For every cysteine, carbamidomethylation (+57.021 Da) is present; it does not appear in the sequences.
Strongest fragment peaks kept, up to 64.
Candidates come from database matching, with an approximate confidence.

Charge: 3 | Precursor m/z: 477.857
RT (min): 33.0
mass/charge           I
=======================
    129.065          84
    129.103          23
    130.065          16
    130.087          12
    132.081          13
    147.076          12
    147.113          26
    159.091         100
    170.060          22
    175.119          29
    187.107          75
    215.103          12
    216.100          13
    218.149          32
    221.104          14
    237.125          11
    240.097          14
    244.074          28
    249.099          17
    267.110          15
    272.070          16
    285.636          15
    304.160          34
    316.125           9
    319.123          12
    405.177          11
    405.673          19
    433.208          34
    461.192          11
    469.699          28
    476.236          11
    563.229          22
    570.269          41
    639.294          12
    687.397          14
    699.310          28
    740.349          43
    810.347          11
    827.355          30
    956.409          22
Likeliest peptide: ECWEQEHEER, 0.99
Modifications: only the fixed ones | Elemental formula: C58H82N18O23S | Calculated mass: 1430.5521 Da | Backbone bonds with an ion: 7 of 9 | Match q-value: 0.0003 | From protein: Troponin I, slow skeletal muscle (Tnni1, P13413) | Position in protein: 28-37 | Species: Rattus norvegicus | Order taken from the database: E1-W3
Labelled peaks: immonium W 159.091, y1 175.119, int EH-H2O 249.099, int EH 267.110, b2-H2O 272.070, y4^2 285.636, y2 304.160, y6-H2O^2 405.177, y6-NH3^2 405.673, y3 433.208, y7-H2O^2 469.699, y8-NH3^2 563.229, y4 570.269, y5 699.310, y6-NH3 810.347, y6 827.355, y7 956.409

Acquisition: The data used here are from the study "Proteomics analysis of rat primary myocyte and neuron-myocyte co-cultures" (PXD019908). The sample derives from Rattus norvegicus. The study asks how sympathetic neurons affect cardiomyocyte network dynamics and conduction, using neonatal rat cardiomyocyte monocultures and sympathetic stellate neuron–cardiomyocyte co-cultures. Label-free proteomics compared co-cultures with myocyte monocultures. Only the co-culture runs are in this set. Sample conditions: material: neonatal cardiomyocyte and sympathetic neuron co-culture cells; treatment: co-culture with sympathetic stellate neurons. Digested with trypsin. MS/MS acquired on Q Exactive.